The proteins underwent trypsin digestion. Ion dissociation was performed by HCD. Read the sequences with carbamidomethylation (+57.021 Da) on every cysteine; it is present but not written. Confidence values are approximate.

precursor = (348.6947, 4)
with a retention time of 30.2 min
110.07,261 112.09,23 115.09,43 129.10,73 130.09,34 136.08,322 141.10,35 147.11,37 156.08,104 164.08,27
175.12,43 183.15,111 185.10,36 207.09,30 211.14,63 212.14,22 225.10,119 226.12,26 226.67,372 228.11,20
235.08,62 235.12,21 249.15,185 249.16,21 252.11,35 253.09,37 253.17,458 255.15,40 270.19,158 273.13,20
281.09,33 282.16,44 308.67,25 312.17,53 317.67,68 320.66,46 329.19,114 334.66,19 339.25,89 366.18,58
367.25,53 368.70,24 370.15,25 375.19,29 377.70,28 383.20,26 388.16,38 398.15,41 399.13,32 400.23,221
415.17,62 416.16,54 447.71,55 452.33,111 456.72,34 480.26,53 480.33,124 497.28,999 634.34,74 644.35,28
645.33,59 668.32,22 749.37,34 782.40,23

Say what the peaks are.
175.12 = y1; 329.19 = y3; 400.23 = y4; 497.28 = y5; 249.15 = y5^2+; 634.34 = y6; 317.67 = y6^2+; 749.37 = y7; 375.19 = y7^2+; 456.72 = y8^2+; 270.19 = b2; 367.25 = b3; 480.33 = b4; 255.15 = y2-17; 312.17 = y3-17; 383.20 = y4-17; 480.26 = y5-17; 253.17 = b2-17; 339.25 = a3; 452.33 = a4; 183.15 = internal PL-28; 211.14 = internal PL; 225.10 = internal N[Deamidated]H-28; 226.12 = internal PAG; 235.12 = internal HP; 253.09 = internal N[Deamidated]H; 416.16 = internal YN[Deamidated]H; 110.07 = immonium H; 112.09 = immonium R-17; 136.08 = immonium Y

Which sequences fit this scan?
LRPLYN[Deamidated]HPAGPR - 0.99

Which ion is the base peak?
m/z 497.28, ion y5, the last 5 residues (PAGPR), charge 1+.

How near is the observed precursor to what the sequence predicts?
The m/z should be 348.6940 in theory, so the error is +2.0 ppm.